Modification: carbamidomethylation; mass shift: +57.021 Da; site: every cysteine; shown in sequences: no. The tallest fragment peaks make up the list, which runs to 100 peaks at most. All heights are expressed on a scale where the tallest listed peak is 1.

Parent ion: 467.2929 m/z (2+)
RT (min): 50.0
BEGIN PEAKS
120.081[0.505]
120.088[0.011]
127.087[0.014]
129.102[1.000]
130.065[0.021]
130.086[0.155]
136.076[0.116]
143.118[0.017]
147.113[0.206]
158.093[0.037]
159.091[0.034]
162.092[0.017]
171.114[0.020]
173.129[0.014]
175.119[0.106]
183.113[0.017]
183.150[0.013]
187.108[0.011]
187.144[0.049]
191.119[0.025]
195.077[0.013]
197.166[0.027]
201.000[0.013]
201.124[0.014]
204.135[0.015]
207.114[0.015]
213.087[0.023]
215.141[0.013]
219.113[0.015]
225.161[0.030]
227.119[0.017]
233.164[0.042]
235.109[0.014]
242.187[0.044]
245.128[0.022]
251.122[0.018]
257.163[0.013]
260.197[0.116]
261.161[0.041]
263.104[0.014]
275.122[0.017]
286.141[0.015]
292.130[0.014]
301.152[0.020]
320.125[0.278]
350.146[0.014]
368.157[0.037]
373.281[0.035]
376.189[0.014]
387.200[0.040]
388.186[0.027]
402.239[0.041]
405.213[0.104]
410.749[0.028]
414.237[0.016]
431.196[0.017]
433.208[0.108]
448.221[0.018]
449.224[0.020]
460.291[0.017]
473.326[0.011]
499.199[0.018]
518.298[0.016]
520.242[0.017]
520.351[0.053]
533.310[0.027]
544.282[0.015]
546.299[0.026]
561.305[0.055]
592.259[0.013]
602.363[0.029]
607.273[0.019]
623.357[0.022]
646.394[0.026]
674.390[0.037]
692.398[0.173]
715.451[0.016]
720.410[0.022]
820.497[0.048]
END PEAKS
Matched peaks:
147.113	y1 +K
260.197	y2 +L
373.281	y3 +L
520.351	y4 +F
692.398	y6 +GD
820.497	y7 +K
410.749	y7^2+
242.187	b2 +LK
414.237	b4 +GD
561.305	b5 +F
674.390	b6 +L
129.102	y1-18
130.086	y1-17
402.239	y7-17^2+
225.161	b2-17
544.282	b5-17
533.310	a5
646.394	a6
301.152	KGD internal
320.125	GDF internal
376.189	DFL internal
433.208	GDFL internal
448.221	KGDF internal
120.081	imm. F
Top candidate: LKGDFLLK (99%)
Mods: none; Formula: C45H76N10O11; Calculated mass: 932.5695 Da; Matched intensity: 69%; Species: Treponema denticola; Order not fixed by the main ion series: G3-D4

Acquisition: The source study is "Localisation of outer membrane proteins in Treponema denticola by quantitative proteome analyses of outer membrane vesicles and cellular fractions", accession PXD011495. The biological material was derived from Treponema denticola ATCC 35405. Sample details: strain: ATCC 35405. Cleaved with trypsin. How were the spectra acquired? On Q Exactive, using HCD.